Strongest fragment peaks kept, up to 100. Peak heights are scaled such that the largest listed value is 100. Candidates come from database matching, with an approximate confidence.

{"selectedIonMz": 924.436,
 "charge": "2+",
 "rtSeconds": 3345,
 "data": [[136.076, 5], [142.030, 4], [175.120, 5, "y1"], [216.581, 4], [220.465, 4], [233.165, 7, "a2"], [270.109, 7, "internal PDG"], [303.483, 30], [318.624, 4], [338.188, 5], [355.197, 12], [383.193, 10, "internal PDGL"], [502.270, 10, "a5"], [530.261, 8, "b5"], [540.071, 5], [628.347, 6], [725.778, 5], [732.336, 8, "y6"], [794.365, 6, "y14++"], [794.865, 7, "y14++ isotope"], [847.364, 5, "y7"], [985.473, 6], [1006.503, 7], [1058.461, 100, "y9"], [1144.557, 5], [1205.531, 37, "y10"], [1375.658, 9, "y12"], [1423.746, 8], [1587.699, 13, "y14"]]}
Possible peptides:
#1 LFPDGLFPNDNNQNSR	99%
PTMs: none | Chemical formula: C80H118N24O27 | Bond coverage: 8 of 15 | Source protein: Stress-activated protein kinase JNK (bsk, P92208) | Taxon: Drosophila melanogaster | Measured neutral mass: 1846.857 Da

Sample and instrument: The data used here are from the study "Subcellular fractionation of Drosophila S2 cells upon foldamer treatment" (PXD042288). Source species: Drosophila melanogaster. Cells were separated with a subcellular protein fractionation kit with an adapted MNase step, then digested by iST with SP3. Peptides were run on nanoLC C18 with a 50-min gradient and DDA on a Q Exactive HF or Orbitrap Exploris 480. Sample conditions: material: cultured cells; medium: Schneider's Drosophila medium; time: 48 h. The proteins underwent trypsin digestion. The spectra come from Q Exactive HF, and fragmentation was by HCD.